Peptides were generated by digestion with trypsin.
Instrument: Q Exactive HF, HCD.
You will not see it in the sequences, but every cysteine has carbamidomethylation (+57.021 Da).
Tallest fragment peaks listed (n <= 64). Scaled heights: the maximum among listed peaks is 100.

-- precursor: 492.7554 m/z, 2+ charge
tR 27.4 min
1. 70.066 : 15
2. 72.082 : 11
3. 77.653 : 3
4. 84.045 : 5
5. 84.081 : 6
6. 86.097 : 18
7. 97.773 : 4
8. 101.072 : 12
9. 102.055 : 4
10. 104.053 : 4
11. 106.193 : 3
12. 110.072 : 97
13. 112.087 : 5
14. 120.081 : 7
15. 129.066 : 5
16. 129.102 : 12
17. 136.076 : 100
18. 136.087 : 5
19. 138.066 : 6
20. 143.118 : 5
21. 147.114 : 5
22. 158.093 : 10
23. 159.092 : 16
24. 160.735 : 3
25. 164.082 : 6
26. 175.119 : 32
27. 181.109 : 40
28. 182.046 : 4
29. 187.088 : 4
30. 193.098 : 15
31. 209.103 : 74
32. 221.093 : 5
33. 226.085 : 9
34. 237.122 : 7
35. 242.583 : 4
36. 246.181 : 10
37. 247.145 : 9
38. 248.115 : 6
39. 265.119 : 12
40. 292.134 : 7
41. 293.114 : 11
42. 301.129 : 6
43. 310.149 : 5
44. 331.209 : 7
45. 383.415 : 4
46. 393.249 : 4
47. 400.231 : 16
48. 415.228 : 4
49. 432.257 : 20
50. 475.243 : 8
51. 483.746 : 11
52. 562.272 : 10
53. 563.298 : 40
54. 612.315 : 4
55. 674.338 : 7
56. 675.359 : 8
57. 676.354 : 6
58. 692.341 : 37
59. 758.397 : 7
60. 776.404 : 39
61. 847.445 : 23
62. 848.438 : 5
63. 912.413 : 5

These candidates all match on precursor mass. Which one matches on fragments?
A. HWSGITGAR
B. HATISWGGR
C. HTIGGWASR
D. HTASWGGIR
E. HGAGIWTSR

Final answer: B, HATISWGGR.

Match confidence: near certain
What each peak is: y1 (175.119), y4 (475.243), y5 (562.272), y6 (675.359), y7 (776.404), y8 (847.445), b2 (209.103), b3 (310.149), y1-NH3 (158.093), y7-H2O (758.397), a2 (181.109), prec-H2O++ (483.746), internal WGG (301.129), imm L/I (86.097), imm H (110.072), imm R-NH3 (112.087), imm W (159.092)